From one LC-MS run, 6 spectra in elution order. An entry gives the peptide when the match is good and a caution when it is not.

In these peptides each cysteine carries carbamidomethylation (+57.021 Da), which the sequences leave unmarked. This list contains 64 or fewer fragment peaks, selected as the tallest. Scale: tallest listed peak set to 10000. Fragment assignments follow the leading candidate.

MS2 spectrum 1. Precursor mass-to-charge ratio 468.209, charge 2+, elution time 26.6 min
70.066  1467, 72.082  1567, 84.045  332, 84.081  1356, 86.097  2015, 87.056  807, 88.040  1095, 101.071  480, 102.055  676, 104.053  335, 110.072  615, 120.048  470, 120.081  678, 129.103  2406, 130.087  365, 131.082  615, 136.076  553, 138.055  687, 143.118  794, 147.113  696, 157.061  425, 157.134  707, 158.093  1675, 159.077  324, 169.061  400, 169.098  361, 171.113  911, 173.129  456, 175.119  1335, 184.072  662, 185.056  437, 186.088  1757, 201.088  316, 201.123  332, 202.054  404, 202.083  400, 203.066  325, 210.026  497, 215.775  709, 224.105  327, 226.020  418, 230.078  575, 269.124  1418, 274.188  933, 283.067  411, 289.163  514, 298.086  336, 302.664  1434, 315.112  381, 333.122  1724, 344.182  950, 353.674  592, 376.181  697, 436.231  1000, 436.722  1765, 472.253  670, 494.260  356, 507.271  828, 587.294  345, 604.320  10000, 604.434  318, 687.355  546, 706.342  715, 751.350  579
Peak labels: {"y1 +K": 147.11, "y4 +FAE": 494.26, "y6 +PD": 706.34, "y6++": 353.67, "b2 +ND": 230.08, "y1-H2O": 129.10, "y1-NH3": 130.09, "a1": 87.06, "a2": 202.08, "imm(P)": 70.07, "imm(E-H2O)": 84.05, "imm(K-NH3)": 84.08, "imm(D)": 88.04, "imm(E)": 102.06, "imm(F)": 120.08}
Proposed peptide: NDPDFAEK - probable, 85%
Intensity explained: 21% | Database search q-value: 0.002 | Observed mass: 934.403 Da
Probably mixed in: NAM(+15.99)PAFGGR (2+, m/z 468.72): y1 175.12, b2 186.09, y3 289.16, b3 333.12, y4 436.23, y5 507.27, y6 604.32

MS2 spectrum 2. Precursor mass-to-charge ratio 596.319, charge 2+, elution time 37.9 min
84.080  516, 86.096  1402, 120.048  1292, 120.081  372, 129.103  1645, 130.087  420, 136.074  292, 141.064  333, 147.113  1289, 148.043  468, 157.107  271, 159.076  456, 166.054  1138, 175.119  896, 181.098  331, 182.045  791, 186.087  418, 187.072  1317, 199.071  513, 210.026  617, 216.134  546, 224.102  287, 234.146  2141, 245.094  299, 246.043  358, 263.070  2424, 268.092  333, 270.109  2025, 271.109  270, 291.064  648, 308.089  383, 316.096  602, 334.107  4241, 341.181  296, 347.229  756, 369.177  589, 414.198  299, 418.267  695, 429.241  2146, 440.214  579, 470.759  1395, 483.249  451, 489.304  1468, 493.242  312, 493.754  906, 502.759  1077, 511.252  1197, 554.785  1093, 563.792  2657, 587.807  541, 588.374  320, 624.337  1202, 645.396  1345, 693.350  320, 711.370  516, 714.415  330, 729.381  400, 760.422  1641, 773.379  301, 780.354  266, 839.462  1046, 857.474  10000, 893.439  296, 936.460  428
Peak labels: {"y1 +R": 175.12, "y8": 936.46, "y1-H2O": 157.11, "precursor-NH3++": 587.81, "imm(Y)": 136.07}
Proposed peptide: RVPYAEMVAR - uncertain, 60%
Observed mass: 1190.623 Da

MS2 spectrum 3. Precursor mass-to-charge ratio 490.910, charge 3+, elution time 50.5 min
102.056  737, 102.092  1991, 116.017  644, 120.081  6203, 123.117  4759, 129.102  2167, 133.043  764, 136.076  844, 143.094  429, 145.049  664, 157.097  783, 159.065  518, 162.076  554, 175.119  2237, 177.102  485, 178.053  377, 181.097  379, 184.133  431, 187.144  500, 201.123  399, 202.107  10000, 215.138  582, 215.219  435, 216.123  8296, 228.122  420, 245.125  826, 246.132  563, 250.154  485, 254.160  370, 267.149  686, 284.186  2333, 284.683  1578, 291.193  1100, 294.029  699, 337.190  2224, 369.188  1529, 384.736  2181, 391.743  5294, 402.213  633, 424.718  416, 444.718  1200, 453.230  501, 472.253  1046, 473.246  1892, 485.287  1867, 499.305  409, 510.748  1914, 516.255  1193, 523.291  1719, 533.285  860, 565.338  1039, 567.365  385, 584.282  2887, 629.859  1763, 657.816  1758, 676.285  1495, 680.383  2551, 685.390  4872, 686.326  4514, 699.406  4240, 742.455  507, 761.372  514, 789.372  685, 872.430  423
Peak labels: {"y1 +R": 175.12, "y5++": 337.19, "y8++ +MTD": 510.75, "y10++ +FF": 657.82, "y11++ +G": 686.33, "b2 +VG": 157.10, "b10++": 584.28, "y7-NH3": 872.43, "a2": 129.10, "imm(E)": 102.06, "imm(F)": 120.08}
Proposed peptide: VGFFMTDNRVER - secure, 99%
Intensity explained: 24% | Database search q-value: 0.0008 | Observed mass: 1469.708 Da

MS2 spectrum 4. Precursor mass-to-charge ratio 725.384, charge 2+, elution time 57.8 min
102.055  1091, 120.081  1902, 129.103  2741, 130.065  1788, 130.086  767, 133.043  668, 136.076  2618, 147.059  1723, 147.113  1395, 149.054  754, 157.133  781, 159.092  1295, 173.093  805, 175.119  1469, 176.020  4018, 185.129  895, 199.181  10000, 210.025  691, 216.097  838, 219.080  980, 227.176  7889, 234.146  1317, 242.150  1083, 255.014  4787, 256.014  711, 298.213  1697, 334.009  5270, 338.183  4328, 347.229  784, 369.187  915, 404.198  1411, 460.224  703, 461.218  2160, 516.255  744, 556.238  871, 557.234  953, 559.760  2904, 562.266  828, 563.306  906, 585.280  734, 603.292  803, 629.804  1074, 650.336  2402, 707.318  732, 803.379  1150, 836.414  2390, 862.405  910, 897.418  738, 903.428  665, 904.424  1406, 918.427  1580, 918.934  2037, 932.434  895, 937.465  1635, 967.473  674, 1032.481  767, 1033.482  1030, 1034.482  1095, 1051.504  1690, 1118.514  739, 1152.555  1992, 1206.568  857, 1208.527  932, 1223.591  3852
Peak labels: {"y1 +K": 147.11, "y2 +S": 234.15, "y3 +L": 347.23, "y5 +SE": 563.31, "y6 +S": 650.34, "y7 +W": 836.41, "y8 +T": 937.47, "y9 +N": 1051.50, "y10 +T": 1152.56, "y11 +A": 1223.59, "b2 +IL": 227.18, "b3 +A": 298.21, "y1-H2O": 129.10, "y1-NH3": 130.09, "y9-NH3": 1034.48, "y11-NH3": 1206.57, "y11-H2O++": 603.29, "a2": 199.18, "int. LA-CO": 157.13, "int. AT": 173.09, "int. LA": 185.13, "int. TN": 216.10, "imm(E)": 102.06, "imm(W)": 159.09}
Proposed peptide: ILATNTWSSELSK - secure, 99%
Intensity explained: 45% | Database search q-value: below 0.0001 | Observed mass: 1448.753 Da

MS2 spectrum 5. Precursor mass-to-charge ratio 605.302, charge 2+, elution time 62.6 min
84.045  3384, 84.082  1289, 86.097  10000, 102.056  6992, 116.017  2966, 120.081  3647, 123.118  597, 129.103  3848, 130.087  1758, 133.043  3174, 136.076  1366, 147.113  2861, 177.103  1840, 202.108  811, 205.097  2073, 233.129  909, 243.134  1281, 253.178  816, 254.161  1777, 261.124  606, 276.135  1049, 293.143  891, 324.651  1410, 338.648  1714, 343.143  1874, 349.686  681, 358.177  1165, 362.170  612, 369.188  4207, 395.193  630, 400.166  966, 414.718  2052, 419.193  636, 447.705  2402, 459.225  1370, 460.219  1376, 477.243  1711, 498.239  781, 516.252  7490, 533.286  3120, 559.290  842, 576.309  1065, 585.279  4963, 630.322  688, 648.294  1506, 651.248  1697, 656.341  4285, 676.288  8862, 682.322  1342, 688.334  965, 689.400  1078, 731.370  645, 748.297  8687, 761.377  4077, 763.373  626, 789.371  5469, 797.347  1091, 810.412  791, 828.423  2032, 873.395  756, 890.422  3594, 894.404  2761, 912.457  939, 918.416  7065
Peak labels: {"y1 +K": 147.11, "y5": 688.33, "b2 +GF": 205.10, "b3 +A": 276.14, "y1-H2O": 129.10, "y1-NH3": 130.09, "y7-NH3++": 459.23, "a2": 177.10, "imm(Q-NH3)": 84.05, "imm(K-NH3)": 84.08, "imm(F)": 120.08, "imm(Y)": 136.08}
Proposed peptide: GFAFVSYYQK - probable, 90%
Intensity explained: 17% | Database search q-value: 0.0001 | Observed mass: 1208.589 Da

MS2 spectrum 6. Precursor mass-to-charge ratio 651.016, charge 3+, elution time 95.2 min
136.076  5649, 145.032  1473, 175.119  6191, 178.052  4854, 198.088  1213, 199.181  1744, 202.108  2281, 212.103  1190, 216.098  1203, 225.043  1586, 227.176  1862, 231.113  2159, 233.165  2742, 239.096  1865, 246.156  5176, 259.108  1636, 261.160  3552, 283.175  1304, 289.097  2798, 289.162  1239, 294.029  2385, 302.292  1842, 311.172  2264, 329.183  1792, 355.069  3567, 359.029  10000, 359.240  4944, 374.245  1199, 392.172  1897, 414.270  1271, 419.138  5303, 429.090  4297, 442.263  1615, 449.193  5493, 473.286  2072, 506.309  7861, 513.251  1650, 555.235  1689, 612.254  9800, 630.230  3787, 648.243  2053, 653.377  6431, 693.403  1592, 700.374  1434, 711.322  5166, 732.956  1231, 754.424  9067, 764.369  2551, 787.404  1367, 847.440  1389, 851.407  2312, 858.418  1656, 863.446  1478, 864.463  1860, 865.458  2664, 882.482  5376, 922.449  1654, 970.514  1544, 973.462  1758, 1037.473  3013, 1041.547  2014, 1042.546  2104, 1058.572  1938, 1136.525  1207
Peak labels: {"y1 +R": 175.12, "y2 +N": 289.16, "y4 +AL": 473.29, "y7 +GSM(+15.99)": 764.37, "y8 +S": 851.41, "y9 +A": 922.45, "y10 +D": 1037.47, "y11 +V": 1136.53, "b3 +AGS": 216.10, "b4 +L": 329.18, "b5 +I": 442.26, "y7-CH4SO": 700.37, "y8-CH4SO": 787.40, "b3-H2O": 198.09, "b4-H2O": 311.17, "a5": 414.27}
Proposed peptide: AGSLIIFIVDASGSM(+15.99)ALNR - probable, 90%
Intensity explained: 17% | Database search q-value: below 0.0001 | Observed mass: 1950.026 Da

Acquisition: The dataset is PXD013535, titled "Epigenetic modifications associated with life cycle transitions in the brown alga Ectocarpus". The origin of the sample is Ectocarpus siliculosus. Experimental condition: strain: Ec32; material: histones from isolated nuclei; extract: acid-extracted histones, SDS-PAGE gel band, protease digest. The digest was prepared with trypsin. For these measurements the instrument was Q Exactive HF-X and fragmentation was done by HCD.